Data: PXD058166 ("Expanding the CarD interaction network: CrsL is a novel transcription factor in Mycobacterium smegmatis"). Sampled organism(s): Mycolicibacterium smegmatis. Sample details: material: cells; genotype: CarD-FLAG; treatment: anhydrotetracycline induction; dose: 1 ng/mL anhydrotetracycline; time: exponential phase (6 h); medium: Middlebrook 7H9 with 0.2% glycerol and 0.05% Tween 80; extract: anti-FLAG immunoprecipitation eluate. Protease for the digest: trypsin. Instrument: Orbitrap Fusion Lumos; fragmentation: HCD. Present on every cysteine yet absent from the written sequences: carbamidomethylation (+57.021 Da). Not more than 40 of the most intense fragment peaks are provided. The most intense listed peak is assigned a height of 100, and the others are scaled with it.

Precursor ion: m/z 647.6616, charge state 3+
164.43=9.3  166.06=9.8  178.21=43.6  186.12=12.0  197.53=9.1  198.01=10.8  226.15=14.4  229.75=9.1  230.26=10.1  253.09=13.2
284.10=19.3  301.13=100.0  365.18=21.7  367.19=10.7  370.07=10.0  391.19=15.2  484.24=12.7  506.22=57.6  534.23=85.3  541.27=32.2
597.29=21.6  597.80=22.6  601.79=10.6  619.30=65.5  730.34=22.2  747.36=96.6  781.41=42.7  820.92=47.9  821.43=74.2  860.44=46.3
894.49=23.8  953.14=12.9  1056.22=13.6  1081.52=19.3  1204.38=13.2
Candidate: YHPKEEPSLIQIDSER - 90%
Error: -0.5 ppm | Share of listed intensity explained: 62% | Cleavages seen: 6 of 15 | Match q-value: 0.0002 | Source protein: Small ribosomal subunit protein bS16 (rpsP, A0QV37) | Species: Mycolicibacterium smegmatis | Observed mass: 1939.963 Da | Order not fixed by the main ion series: Y1-H2, P3-L9, S14-R16
Peak identities: 391.19 = y3, 506.22 = y4, 619.30 = y5, 747.36 = y6, 860.44 = y7, 820.92 = y14(2+), 301.13 = b2, 1081.52 = b9, 541.27 = b9(2+), 597.80 = b10(2+), 730.34 = y6-NH3, 365.18 = y6-H2O(2+), 226.15 = int(PK), 484.24 = int(PKEE), 821.43 = y14(2+) isotope